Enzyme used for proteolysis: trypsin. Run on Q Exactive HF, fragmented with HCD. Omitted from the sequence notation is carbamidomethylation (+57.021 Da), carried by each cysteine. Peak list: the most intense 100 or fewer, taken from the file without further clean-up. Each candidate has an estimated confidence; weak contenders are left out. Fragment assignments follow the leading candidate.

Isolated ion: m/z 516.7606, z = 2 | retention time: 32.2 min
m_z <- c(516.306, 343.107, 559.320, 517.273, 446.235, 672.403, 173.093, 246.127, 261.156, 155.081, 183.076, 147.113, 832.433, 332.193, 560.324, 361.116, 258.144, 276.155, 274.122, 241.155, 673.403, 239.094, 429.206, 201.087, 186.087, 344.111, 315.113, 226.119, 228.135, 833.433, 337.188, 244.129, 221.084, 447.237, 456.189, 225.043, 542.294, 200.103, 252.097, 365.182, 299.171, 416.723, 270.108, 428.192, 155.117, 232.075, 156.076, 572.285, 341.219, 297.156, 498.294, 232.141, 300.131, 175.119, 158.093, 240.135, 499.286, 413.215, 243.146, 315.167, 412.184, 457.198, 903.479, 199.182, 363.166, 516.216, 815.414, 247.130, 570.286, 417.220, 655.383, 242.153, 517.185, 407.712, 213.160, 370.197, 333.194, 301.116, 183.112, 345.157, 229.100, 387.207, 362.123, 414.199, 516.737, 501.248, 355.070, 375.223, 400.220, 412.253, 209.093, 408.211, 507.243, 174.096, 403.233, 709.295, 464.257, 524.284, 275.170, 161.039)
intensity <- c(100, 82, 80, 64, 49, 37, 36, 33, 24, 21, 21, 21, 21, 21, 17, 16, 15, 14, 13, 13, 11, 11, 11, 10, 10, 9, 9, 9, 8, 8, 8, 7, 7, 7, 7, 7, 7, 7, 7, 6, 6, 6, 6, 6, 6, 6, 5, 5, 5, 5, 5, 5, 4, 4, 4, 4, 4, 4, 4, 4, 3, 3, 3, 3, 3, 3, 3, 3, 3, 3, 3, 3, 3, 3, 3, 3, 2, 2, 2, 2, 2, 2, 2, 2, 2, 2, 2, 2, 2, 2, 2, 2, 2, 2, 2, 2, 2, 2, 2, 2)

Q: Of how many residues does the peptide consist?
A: Its length is 9 residues.

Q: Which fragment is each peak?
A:
147.11	y1
158.09	NA-28 internal
173.09	a2
174.10	a2 iso1
183.08	b2-18
186.09	NA internal
201.09	b2
228.14	IN internal
232.08	AC internal
243.15	y2-18
244.13	y2-17
246.13	CI-28 internal
247.13	CI-28 internal iso1
261.16	y2
274.12	CI internal
299.17	INA internal
300.13	NAN internal
315.17	y3-17
332.19	y3
333.19	y3 iso1
341.22	IIN internal
343.11	b3-18
344.11	b3-18 iso1
345.16	ACI internal
361.12	b3
362.12	b3 iso1
387.21	CII internal
412.25	IINA internal
413.22	INAN internal
416.72	y7^2+
417.22	y7^2+ iso1
429.21	y4-17
446.24	y4
447.24	y4 iso1
456.19	b4-18
501.25	CIIN internal
542.29	y5-17
559.32	y5
560.32	y5 iso1
655.38	y6-17
672.40	y6
673.40	y6 iso1
815.41	y7-17
832.43	y7
833.43	y7 iso1
903.48	y8

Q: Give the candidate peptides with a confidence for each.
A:
* EACIINANK - 99%